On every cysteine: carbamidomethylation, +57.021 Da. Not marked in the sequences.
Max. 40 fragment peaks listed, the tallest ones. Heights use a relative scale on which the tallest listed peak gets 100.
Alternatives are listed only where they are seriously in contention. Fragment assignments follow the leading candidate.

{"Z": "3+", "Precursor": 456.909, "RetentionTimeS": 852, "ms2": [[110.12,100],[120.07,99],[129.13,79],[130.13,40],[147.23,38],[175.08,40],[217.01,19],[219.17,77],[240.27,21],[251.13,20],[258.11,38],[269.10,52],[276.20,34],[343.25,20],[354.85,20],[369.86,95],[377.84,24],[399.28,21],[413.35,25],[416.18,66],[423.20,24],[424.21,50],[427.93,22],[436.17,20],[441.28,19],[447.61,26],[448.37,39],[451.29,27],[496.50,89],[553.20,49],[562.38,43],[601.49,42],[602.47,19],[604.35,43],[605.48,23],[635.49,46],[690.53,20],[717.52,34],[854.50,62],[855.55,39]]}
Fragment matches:
  147.23 y1
  276.20 y2
  604.35 y5
  717.52 y6
  854.50 y7
  427.93 y7²⁺
  496.50 y8²⁺
  635.49 y10²⁺
  424.21 y10³⁺
  129.13 y1-H2O
  219.17 a2
  451.29 p-H2O³⁺
  110.12 imm(H)
  120.07 imm(F)
  605.48 y5 isotope
  855.55 y7 isotope
Peptide: VFMHHLAEKEK, probability 0.99
Modifications: none
Elemental formula: C62H97N17O16S
Calculated monoisotopic mass: 1367.7020 Da
Bond coverage: 7 of 10
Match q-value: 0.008
Protein: Mitochondrial pyruvate carrier (TGME49_204370, A0A125YZA0)
Location: 117-127
Measured neutral mass: 1367.705 Da

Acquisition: The sample comes from Toxoplasma gondii. The protein sample was treated with trypsin for digestion. Data were collected on Orbitrap Eclipse. MS2 resolution: low (0.5 m/z tolerance).